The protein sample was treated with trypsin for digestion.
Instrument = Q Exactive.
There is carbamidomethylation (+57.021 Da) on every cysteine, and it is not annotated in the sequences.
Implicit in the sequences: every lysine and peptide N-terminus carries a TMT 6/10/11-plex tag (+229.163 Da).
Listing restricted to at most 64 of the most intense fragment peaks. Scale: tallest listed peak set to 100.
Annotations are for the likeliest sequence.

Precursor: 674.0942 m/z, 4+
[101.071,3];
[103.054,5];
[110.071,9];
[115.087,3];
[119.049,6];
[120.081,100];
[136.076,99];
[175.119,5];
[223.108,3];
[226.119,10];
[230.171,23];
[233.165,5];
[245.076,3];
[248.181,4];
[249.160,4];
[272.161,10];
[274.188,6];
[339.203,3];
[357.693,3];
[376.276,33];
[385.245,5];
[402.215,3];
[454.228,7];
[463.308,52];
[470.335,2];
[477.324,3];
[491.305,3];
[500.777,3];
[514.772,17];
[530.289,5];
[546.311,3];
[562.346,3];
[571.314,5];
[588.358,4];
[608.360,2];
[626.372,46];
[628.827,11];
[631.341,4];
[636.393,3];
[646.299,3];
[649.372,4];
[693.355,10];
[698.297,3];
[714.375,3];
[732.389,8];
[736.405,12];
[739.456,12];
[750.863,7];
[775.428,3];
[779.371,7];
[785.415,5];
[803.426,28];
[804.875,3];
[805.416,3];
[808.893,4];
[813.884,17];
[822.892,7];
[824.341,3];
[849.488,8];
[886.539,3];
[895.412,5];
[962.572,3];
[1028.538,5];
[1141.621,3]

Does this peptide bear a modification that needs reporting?
None to report.

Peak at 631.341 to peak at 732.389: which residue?
A difference of 101.048 is observed; it matches threonine (T), residue mass 101.048.

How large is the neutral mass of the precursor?
The value is 2692.348 Da, the product of (m/z − 1.00728) and 4.

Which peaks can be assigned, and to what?
y1: 376.276
y2: 463.308
y3: 626.372
y4: 739.456
b2: 530.289
b3: 631.341
b4: 732.389
b5: 803.426
b5^2: 402.215
b7: 1028.538
b7^2: 514.772
b8: 1141.621
b8^2: 571.314
b9^2: 628.827
b10^2: 693.355
b11^2: 750.863
b12^2: 779.371
b13^2: 822.892
y3-18: 608.360
b4-18: 714.375
b4-18^2: 357.693
b5-18: 785.415
b13-18^2: 813.884
b14-18^2: 895.412
a5: 775.428
PQ internal: 226.119
DE internal: 245.076
PQL internal: 339.203
PQLD internal: 454.228
PQLDED internal: 698.297
immonium Q: 101.071
immonium H: 110.071
immonium F: 120.081
immonium Y: 136.076
cleaved tag: 230.171

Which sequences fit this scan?
YHTTAPQLDEDGSYFLYSK
Probability correct: 99%

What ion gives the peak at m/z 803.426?
The ion b5 gives the peak at m/z 803.426; it corresponds to the first 5 residues (YHTTA), charge 1+.

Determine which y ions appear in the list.
y1, y2, y3 and y4.

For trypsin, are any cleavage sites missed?
Zero.

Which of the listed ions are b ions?
b2, b3, b4, b5, b7, b8, b9, b10, b11, b12 and b13.